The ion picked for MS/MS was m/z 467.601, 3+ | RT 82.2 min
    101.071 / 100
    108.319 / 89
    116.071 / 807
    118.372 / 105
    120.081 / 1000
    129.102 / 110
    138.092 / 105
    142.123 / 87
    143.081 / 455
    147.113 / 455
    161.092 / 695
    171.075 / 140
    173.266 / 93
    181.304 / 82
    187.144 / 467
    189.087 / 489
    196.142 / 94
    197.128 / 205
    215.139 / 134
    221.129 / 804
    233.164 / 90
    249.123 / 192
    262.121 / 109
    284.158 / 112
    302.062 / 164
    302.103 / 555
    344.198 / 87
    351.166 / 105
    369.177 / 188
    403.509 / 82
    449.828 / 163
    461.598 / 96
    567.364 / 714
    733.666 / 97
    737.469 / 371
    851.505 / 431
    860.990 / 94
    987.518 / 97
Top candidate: STLTFNGIGHIIK
Estimated probability: 0.99
PTMs: none
Protein's organism: Liquorilactobacillus hordei
Measured neutral mass: 1399.781 Da
Order taken from the database: S1-T2, L3-F5, G7-I8, G9-H10
Assigned peaks: 147.113 [y1]; 187.144 [y3++]; 567.364 [y5]; 737.469 [y7]; 851.505 [y8]; 189.087 [b2]; 129.102 [y1-H2O]; 171.075 [b2-H2O]; 284.158 [b3-H2O]; 161.092 [a2]; 461.598 [prec-H2O+++]; 197.128 [internal TL-H2O]; 215.139 [internal TL]; 221.129 [internal TF-CO]; 249.123 [internal TF]; 120.081 [immonium F]

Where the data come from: Label-free proteomics of water kefir lactic acid bacteria (Lactobacillus nagelii and Lactobacillus hordei) grown alone or in co-culture with Saccharomyces cerevisiae, to predict metabolic exchange between bacteria and yeast. Cultures were grown in water kefir medium for 10 h in triplicate; this dataset holds a single-culture L. hordei run. The sample: organism: Liquorilactobacillus hordei; strain: TMW 1.1822; material: whole culture cells; treatment: none (single culture); time: 10 hour; medium: water kefir medium. Protease: trypsin. Setup: Q Exactive HF, HCD.